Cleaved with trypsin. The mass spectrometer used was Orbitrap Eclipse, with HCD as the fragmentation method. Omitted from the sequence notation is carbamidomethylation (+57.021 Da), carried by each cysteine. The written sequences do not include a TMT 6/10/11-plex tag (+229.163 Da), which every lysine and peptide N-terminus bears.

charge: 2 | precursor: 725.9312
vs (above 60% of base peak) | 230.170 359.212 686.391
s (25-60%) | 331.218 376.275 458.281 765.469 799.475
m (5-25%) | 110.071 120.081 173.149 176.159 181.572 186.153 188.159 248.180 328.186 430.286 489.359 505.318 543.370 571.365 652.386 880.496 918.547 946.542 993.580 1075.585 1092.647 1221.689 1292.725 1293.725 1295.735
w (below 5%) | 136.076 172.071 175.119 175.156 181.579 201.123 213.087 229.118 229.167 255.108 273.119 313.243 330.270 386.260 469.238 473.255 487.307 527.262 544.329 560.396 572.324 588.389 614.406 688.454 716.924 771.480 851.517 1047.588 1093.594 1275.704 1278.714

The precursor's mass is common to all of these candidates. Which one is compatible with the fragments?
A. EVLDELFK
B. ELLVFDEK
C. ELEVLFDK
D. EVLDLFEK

Best fit: D
b and y ions matched: 10 for A, 6 for B, 4 for C and 14 for D.

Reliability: 99%
Matched peaks: 120.081 -> immonium F, 201.123 -> internal LD-CO, 229.118 -> internal LD, 230.170 -> cleaved tag, 328.186 -> internal VLD, 331.218 -> a(1), 359.212 -> b(1), 376.275 -> y(1), 430.286 -> a(2), 458.281 -> b(2), 487.307 -> y(2)-H2O, 505.318 -> y(2), 543.370 -> a(3), 571.365 -> b(3), 652.386 -> y(3), 686.391 -> b(4), 716.924 -> prec-H2O²⁺, 765.469 -> y(4), 771.480 -> a(5), 799.475 -> b(5), 880.496 -> y(5), 918.547 -> a(6), 946.542 -> b(6), 993.580 -> y(6), 1047.588 -> a(7), 1075.585 -> b(7), 1092.647 -> y(7)